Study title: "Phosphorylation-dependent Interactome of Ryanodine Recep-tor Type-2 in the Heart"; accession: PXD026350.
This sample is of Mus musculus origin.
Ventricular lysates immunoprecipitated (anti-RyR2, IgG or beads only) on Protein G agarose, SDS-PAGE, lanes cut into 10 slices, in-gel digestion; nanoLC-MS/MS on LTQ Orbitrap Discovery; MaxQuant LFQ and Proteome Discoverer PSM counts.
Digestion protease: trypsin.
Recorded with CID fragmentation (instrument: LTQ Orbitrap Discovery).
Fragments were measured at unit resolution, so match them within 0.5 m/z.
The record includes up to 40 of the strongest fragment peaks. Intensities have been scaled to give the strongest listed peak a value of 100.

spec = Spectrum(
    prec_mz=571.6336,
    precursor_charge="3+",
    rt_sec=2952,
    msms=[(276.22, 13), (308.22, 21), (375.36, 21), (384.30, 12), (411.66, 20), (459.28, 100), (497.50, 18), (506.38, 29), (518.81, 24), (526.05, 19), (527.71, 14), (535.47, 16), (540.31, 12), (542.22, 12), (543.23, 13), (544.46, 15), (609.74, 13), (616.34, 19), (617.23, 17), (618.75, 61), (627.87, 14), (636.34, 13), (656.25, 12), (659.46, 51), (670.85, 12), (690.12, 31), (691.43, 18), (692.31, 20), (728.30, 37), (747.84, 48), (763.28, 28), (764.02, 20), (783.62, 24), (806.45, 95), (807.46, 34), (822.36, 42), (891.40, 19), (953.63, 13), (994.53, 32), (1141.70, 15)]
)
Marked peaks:
384.30	y4-H2O
411.66	y8(2+)
459.28	y5
518.81	b9-H2O(2+)
527.71	b9(2+)
543.23	y10(2+)
618.75	b11-H2O(2+)
627.87	b11(2+)
656.25	b12(2+)
659.46	y7
670.85	y12(2+)
692.31	b13(2+)
728.30	b7
764.02	y14(2+)
822.36	y8
891.40	b8
Rank 1: GQ[+0.9840]SVQQVYYSIGALAK [strong, 85%]; or GQSVQQ[+0.9840]VYYSIGALAK [very weak, 5%]
The peaks do not settle the modification site.
Modified residues: deamidation on Q2
Theoretical neutral mass: 1711.8781 Da
Bond coverage: 9 of 15
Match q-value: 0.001
Protein match: Myosin-6 (Myh6, Q02566)
Protein positions: 415-430
Taxon: Mus musculus
Residues the ladder does not order: G1-Q2, S3-V4, S10-I11, L14-K16